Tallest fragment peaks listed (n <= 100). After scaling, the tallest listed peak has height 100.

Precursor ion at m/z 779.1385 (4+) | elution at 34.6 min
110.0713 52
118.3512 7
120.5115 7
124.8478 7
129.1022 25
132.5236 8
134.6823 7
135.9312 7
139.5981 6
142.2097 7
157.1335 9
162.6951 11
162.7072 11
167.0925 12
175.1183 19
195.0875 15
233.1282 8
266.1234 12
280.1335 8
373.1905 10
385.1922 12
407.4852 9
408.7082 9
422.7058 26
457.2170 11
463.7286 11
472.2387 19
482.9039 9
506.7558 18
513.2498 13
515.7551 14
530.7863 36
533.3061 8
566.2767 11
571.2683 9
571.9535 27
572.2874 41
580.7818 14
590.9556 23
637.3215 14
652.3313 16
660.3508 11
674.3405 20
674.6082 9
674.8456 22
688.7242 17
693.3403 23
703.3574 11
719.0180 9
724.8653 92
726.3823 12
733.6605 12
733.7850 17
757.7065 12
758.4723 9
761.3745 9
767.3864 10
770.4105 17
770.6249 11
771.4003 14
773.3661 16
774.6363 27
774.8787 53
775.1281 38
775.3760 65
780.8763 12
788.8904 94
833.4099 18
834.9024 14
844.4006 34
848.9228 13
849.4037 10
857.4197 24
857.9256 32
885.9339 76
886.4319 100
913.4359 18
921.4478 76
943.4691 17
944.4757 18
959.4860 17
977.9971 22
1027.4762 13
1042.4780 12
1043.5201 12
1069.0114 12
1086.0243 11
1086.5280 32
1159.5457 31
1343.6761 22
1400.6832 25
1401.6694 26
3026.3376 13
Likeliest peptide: NNRQPYAVSELAGHQTSAESWGTGRAVAR, probability 99%
Elemental formula: C131H205N45O44
Calculated mass: 3112.5187 Da
Mass error: +2.0 ppm
Share of listed intensity explained: 69%
Cleavages seen: 15 of 28
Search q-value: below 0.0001
Species: Homo sapiens
Observed mass: 3112.525 Da
Order not fixed by the main ion series: N1-R3, P5-Y6, S17-E19, S20-A28
Fragment annotation: imm H = 110.07, internal GH-CO = 167.09, y(1) = 175.12, internal GH = 195.09, internal HQ = 266.12, b(3) = 385.19, b(7)(2+) = 422.71, b(8)-NH3(2+) = 463.73, b(8)(2+) = 472.24, b(9)-H2O(2+) = 506.76, b(4) = 513.25, b(9)(2+) = 515.76, y(10)(2+) = 530.79, b(10)-H2O(2+) = 571.27, y(16)(3+) = 571.95, y(16)(3+) 13C = 572.29, y(17)(3+) = 590.96, y(19)(3+) = 652.33, y(13)(2+) = 674.34, y(13)(2+) 13C = 674.85, y(14)(2+) = 724.87, b(6) = 773.37, prec-H2O(4+) = 774.64, prec-NH3(4+) = 774.88, prec-NH3(4+) 13C = 775.13, prec-NH3(4+) 13C2 = 775.38, y(15)(2+) = 788.89, b(15)(2+) = 833.41, b(7) = 844.40, y(16)(2+) = 857.42, y(16)(2+) 13C = 857.93, y(17)(2+) = 885.93, y(17)(2+) 13C = 886.43, y(18)(2+) = 921.45, b(8) = 943.47, b(8) 13C = 944.48, y(19)(2+) = 978.00, b(19)(2+) = 1027.48, y(10)-NH3 = 1043.52, y(21)(2+) = 1086.02, b(10) = 1159.55, b(12) = 1343.68, b(13) = 1400.68

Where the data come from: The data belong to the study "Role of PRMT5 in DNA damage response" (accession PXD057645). The origin of the sample is Homo sapiens. Sample details: treatment: untreated. Digest: trypsin. Instrument: Orbitrap Exploris 240 (fragmentation by HCD).